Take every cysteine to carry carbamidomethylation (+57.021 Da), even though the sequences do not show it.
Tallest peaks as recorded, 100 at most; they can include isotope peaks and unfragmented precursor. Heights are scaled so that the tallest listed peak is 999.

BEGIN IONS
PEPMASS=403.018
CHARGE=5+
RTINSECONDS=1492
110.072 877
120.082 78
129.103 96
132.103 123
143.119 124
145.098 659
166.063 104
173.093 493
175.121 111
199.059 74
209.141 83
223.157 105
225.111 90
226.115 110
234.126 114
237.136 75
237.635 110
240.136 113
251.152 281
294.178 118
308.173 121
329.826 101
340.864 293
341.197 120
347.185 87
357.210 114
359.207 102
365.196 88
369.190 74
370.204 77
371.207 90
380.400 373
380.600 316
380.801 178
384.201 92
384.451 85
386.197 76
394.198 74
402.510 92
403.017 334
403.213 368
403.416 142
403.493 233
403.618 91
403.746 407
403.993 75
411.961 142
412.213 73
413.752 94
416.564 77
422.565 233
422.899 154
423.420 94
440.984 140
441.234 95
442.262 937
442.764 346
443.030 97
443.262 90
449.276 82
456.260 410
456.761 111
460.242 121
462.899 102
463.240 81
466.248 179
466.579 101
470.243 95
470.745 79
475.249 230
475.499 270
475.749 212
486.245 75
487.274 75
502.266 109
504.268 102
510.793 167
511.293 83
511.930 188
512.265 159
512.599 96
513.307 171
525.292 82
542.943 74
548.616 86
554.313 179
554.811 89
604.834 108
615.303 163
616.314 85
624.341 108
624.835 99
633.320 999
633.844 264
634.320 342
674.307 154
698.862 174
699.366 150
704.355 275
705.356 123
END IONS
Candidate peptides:
1. LHVQHMGTSHGITRPSPR, 99%
PTMs: none; Intensity explained: 44%; Bonds covered: 14 of 17; From protein: Coiled-coil domain-containing protein 6 (CCDC6, Q16204); Organism: Homo sapiens; Precursor neutral mass: 2010.054 Da; Order not shown by the fragments: V3-Q4, T13-R14, S16-P17
Fragment ions: 110.072 -> H immonium, 175.121 -> y1, 209.141 -> internal HV-CO, 223.157 -> a2, 237.136 -> internal HV, 251.152 -> b2, 308.173 -> b5^2+, 340.864 -> y9^3+, 341.197 -> y3-H2O, 357.210 -> y6^2+, 359.207 -> y3, 365.196 -> internal HVQ, 380.400 -> y17^5+, 380.600 -> y17^5+ M+1, 380.801 -> y17^5+ M+2, 403.017 -> parent^5+, 413.752 -> y7^2+, 422.565 -> y12^3+, 422.899 -> y12^3+ M+1, 442.262 -> y8^2+, 442.764 -> y8^2+ M+1, 443.262 -> y8^2+ M+2, 456.260 -> y4, 466.248 -> y13^3+, 466.579 -> y13^3+ M+1, 510.793 -> y9^2+, 511.293 -> y9^2+ M+1, 511.930 -> y14^3+, 512.265 -> y14^3+ M+1, 512.599 -> y14^3+ M+2, 554.313 -> y10^2+, 554.811 -> y10^2+ M+1, 604.834 -> y11^2+, 624.341 -> y12-H2O^2+, 624.835 -> y12-NH3^2+, 698.862 -> y13^2+, 699.366 -> y13^2+ M+1

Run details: Source organism: Homo sapiens. Fragmentation mode: HCD.